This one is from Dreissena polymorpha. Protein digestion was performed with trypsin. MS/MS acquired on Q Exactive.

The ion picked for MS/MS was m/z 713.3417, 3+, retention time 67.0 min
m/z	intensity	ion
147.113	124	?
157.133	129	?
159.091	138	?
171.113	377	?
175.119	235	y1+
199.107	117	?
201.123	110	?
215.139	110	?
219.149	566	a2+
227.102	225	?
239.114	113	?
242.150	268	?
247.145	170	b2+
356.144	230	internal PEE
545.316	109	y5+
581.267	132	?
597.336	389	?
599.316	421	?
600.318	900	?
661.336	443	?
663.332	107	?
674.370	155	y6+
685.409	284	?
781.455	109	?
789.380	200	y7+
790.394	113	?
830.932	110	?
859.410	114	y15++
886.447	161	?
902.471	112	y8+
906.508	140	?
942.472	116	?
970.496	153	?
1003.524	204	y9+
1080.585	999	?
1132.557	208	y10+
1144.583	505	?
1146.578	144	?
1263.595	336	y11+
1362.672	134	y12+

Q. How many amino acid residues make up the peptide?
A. The peptide has 19 residues.

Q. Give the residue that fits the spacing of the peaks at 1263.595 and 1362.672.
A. The gap equals 99.077 and corresponds to valine (V), which has a residue mass of 99.068.

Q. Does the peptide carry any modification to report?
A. No reportable modification.

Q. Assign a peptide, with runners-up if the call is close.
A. FVSSPEEVMETIDEGKANR (99%)

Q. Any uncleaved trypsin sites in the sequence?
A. 1, on the C-terminal side of K16.